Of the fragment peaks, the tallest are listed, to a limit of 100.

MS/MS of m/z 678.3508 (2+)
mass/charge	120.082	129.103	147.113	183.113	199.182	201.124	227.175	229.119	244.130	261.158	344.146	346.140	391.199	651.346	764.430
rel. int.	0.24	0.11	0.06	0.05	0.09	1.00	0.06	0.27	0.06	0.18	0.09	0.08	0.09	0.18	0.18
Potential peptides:
- DLDTFINYINK (firm)
Mods: none
Theoretical neutral mass: 1354.6769 Da
Error: +7.5 ppm
Matched intensity: 90%
Bonds covered: 6 of 10
Protein match: Protein disulfide-isomerase 1 (pdi1, Q86IA3)
Protein positions: 240-250
Protein's organism: Dictyostelium discoideum
Observed mass: 1354.687 Da
Peak labels: y1 = 147.113, y2 = 261.158, y5 = 651.346, y6 = 764.430, b2 = 229.119, b3 = 344.146, y1-H2O = 129.103, y2-NH3 = 244.130, a2 = 201.124, internal INY = 391.199, Imm-F = 120.082

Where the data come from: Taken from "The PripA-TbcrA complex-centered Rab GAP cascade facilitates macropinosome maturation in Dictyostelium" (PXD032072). The sample derives from Dictyostelium discoideum. Protein cleavage by trypsin. Spectra from Q Exactive, fragmentation method HCD.